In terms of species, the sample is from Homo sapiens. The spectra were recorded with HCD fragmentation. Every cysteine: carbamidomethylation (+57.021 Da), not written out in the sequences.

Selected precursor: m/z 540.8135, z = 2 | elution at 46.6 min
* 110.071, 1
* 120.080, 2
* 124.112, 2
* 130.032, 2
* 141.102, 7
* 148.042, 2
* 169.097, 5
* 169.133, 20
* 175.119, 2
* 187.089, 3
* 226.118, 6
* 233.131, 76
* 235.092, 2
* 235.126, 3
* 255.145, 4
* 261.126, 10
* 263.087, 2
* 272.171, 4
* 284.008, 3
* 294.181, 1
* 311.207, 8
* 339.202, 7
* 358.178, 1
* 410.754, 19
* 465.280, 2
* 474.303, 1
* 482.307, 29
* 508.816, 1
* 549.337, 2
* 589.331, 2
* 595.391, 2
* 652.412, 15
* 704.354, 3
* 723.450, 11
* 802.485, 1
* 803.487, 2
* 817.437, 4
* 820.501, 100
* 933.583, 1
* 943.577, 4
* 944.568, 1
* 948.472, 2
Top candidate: M(ox)LPAGLPLPR
Conf.: 0.99
Could also be: none found
Modifications: oxidation on M1 | Chemical formula: C49H85N13O12S | Calculated mass: 1079.6161 Da | Precursor mass error: -3.4 ppm | Explained intensity: 82% | Backbone bonds with an ion: 8 of 9 | Protein: Protein delta homolog 2 (DLK2, Q6UY11) | Position in protein: 362-371
Fragment assignments:
internal-PA-CO	141.10
internal-PA	169.10
y1	175.12
internal-PAG	226.12
a2	233.13
y2-NH3	255.15
b2	261.13
y2	272.17
b3-CH4SO	294.18
internal-LPAG	339.20
b3	358.18
y8 2+	410.75
y4-NH3	465.28
y4	482.31
parent-CH4SO 2+	508.82
internal-PAGLPL	549.34
y5	595.39
y6	652.41
y7	723.45
y8	820.50
y9	933.58